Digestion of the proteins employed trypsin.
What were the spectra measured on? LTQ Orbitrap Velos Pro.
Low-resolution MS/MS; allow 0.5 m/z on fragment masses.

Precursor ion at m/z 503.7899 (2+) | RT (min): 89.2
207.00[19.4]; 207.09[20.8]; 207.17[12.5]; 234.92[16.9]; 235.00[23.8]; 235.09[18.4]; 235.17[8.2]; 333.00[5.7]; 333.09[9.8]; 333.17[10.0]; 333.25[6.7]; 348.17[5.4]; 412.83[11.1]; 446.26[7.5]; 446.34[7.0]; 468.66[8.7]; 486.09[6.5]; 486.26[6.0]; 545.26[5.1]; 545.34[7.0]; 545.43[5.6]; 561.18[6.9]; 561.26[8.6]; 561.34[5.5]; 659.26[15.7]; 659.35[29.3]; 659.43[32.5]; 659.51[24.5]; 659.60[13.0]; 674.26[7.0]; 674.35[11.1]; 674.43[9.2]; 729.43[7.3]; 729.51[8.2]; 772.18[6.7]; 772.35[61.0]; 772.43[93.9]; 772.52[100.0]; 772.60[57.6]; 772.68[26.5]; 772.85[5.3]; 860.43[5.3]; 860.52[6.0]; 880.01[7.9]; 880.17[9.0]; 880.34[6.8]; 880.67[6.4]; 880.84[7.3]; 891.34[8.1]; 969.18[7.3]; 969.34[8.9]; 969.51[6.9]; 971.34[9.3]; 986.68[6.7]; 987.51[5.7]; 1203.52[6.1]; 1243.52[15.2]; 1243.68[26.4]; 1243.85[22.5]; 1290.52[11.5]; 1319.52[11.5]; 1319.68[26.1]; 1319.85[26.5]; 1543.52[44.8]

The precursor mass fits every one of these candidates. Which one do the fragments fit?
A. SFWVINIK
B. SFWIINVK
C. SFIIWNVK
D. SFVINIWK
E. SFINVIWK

Which one? E, SFINVIWK.

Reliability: firm
Peak annotations: [(333.17, "y2 +WK"), (446.26, "y3 +I"), (545.34, "y4 +V"), (659.43, "y5 +N"), (772.52, "y6 +I"), (235.00, "b2 +SF"), (348.17, "b3 +I"), (561.26, "b5 +NV"), (674.35, "b6 +I"), (860.52, "b7 +W"), (207.09, "a2")]